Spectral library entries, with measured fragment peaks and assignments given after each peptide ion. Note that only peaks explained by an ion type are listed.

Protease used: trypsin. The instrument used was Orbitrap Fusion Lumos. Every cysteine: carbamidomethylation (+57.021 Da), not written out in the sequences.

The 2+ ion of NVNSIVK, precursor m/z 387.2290
```text
• (129.102 33) "y(1)-H2O+"
• (130.086 27) "y(1)-NH3+"
• (147.113 50) "y(1)+"
• (186.123 100) "a(2)+"
• (197.092 9) "b(2)-NH3+"
• (214.119 12) "b(2)+"
• (228.170 7) "y(2)-H2O+"
• (246.181 48) "y(2)+"
• (283.140 7) "int. VNS-H2O"
• (297.155 19) "int. NSI-H2O"
• (301.150 7) "int. VNS"
• (311.134 12) "b(3)-NH3+"
• (315.166 40) "int. NSI"
• (359.266 7) "y(3)+"
• (414.232 6) "int. VNSI"
• (446.296 19) "y(4)+"
• (542.330 3) "y(5)-H2O+"
• (543.314 15) "y(5)-NH3+"
• (560.340 49) "y(5)+"
• (659.409 10) "y(6)+"
```
ID confidence: confident

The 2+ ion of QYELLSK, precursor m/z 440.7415
```text
• (101.071 10) "a(1)+"
• (101.107 3) "imm. K"
• (102.055 22) "imm. E"
• (129.102 40) "y(1)-H2O+"
• (130.086 24) "y(1)-NH3+"
• (136.076 33) "imm. Y"
• (147.113 44) "y(1)+"
• (173.128 6) "int. LS-CO"
• (199.181 4) "int. LL-CO"
• (201.123 6) "int. LS"
• (215.139 7) "int. EL-CO"
• (216.134 25) "y(2)-H2O+"
• (217.118 4) "y(2)-NH3+"
• (227.176 3) "int. LL"
• (234.145 100) "y(2)+"
• (243.133 12) "int. EL"
• (264.134 12) "a(2)+"
• (274.118 22) "b(2)-H2O+"
• (275.101 24) "b(2)-NH3+"
• (293.112 5) "int. YE"
• (329.219 4) "y(3)-H2O+"
• (347.229 51) "y(3)+"
• (403.161 36) "b(3)-H2O+"
• (404.145 30) "b(3)-NH3+"
• (406.196 5) "int. YEL"
• (460.313 33) "y(4)+"
• (516.243 51) "b(4)-H2O+"
• (571.340 20) "y(5)-H2O+"
• (589.355 36) "y(5)+"
• (629.335 30) "b(5)-H2O+"
• (716.360 3) "b(6)-H2O+"
• (752.420 11) "y(6)+"
```
ID confidence: confident

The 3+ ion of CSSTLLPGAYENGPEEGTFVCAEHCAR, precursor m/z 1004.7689
```text
• (133.043 15) "a(1)+"
• (136.075 7) "imm. Y"
• (155.081 10) "int. PG"
• (175.119 10) "y(1)+"
• (215.139 9) "int. TL"
• (220.075 10) "a(2)+"
• (226.118 30) "int. PGA"
• (246.156 6) "y(2)+"
• (248.069 23) "b(2)+"
• (317.090 15) "b(3)-H2O+"
• (406.183 17) "y(3)+"
• (418.138 38) "b(4)-H2O+"
• (436.148 8) "b(4)+"
• (518.222 28) "int. PGAYE"
• (521.239 16) "a(5)+"
• (531.222 24) "b(5)-H2O+"
• (543.245 41) "y(4)+"
• (549.230 8) "b(5)+"
• (632.268 12) "int. PGAYEN"
• (672.281 21) "y(5)+"
• (743.326 27) "y(6)+"
• (903.354 62) "y(7)+"
• (1002.422 38) "y(8)+"
• (1149.486 33) "y(9)+"
• (1166.993 11) "y(21)-H2O++"
• (1250.539 12) "y(10)+"
• (1307.561 69) "y(11)+"
• (1436.600 13) "y(12)+"
• (1662.698 25) "y(14)+"
• (1719.720 37) "y(15)+"
• (1833.776 8) "y(16)+"
• (2125.871 8) "y(18)+"
• (2253.933 7) "y(20)+"
• (2333.939 33) "y(21)-NH3+"
• (2350.982 100) "y(21)+"
• (2447.034 11) "y(22)-NH3+"
```
ID confidence: confident

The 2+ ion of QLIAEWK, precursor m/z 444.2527
```text
• (101.071 6) "a(1)+"
• (129.102 47) "y(1)-H2O+"
• (130.086 28) "y(1)-NH3+"
• (147.113 44) "y(1)+"
• (157.133 4) "int. IA-CO"
• (159.091 51) "imm. W"
• (173.092 4) "int. AE-CO"
• (185.128 10) "int. IA"
• (201.087 7) "int. AE"
• (214.155 32) "a(2)+"
• (224.139 39) "b(2)-H2O+"
• (225.123 6) "b(2)-NH3+"
• (242.149 8) "b(2)+"
• (316.165 14) "y(2)-NH3+"
• (333.192 100) "y(2)+"
• (337.223 16) "b(3)-H2O+"
• (338.206 15) "b(3)-NH3+"
• (387.165 4) "int. AEW"
• (408.259 16) "b(4)-H2O+"
• (409.247 4) "b(4)-NH3+"
• (462.233 15) "y(3)+"
• (533.271 97) "y(4)+"
• (537.302 44) "b(5)-H2O+"
• (646.355 57) "y(5)+"
```
ID confidence: confident

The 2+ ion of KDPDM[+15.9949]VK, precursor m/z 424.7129
```text
• (101.107 4) "a(1)+"
• (129.102 91) "y(1)-H2O+"
• (130.086 11) "y(1)-NH3+"
• (147.113 21) "y(1)+"
• (226.118 18) "b(2)-H2O+"
• (227.102 15) "b(2)-NH3+"
• (244.129 14) "b(2)+"
• (246.181 6) "y(2)+"
• (328.113 8) "int. DPD"
• (329.218 17) "y(3)-CH4SO+"
• (360.122 35) "int. PDM[+15.9949]"
• (392.713 5) "prec-CH4SO++"
• (393.216 18) "y(3)+"
• (444.246 9) "y(4)-CH4SO+"
• (456.208 7) "b(4)+"
• (459.190 13) "int. PDM[+15.9949]V"
• (475.149 9) "int. DPDM[+15.9949]"
• (508.243 10) "y(4)+"
• (539.244 4) "b(5)-CH4SO+"
• (541.297 100) "y(5)-CH4SO+"
• (586.217 2) "b(5)-NH3+"
• (587.287 5) "y(5)-H2O+"
• (603.242 2) "b(5)+"
• (605.295 97) "y(5)+"
• (638.313 3) "b(6)-CH4SO+"
• (656.324 25) "y(6)-CH4SO+"
• (685.286 2) "b(6)-NH3+"
• (702.308 3) "b(6)+"
• (720.322 17) "y(6)+"
```
ID confidence: confident

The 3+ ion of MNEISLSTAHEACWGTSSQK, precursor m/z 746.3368
```text
• (104.053 50) "imm. M"
• (110.071 13) "imm. H"
• (129.102 13) "y(1)-H2O+"
• (130.086 6) "y(1)-NH3+"
• (147.113 11) "y(1)+"
• (159.091 5) "imm. W"
• (173.128 12) "int. IS-CO"
• (201.123 12) "int. IS"
• (216.098 11) "int. SQ"
• (218.095 7) "a(2)+"
• (226.082 11) "int. NE-H2O"
• (229.064 21) "b(2)-NH3+"
• (244.092 30) "int. NE"
• (246.090 63) "b(2)+"
• (257.160 7) "y(2)-H2O+"
• (258.143 12) "y(2)-NH3+"
• (267.107 5) "int. HE"
• (275.171 8) "y(2)+"
• (338.145 5) "int. AHE"
• (357.176 8) "int. NEI"
• (358.105 19) "b(3)-NH3+"
• (362.203 17) "y(3)+"
• (375.132 68) "b(3)+"
• (449.236 19) "y(4)+"
• (550.285 9) "y(5)+"
• (607.303 28) "y(6)+"
• (793.384 23) "y(7)+"
• (931.945 9) "y(17)++"
• (953.412 28) "y(8)+"
• (1024.450 48) "y(9)+"
• (1135.472 8) "y(10)-H2O+"
• (1153.494 44) "y(10)+"
• (1290.549 81) "y(11)+"
• (1361.593 14) "y(12)+"
• (1462.625 20) "y(13)+"
• (1531.648 8) "y(14)-H2O+"
• (1549.668 48) "y(14)+"
• (1662.748 22) "y(15)+"
• (1749.782 100) "y(16)+"
• (1991.896 22) "y(18)+"
• (2087.926 5) "y(19)-H2O+"
• (2105.940 17) "y(19)+"
```
ID confidence: confident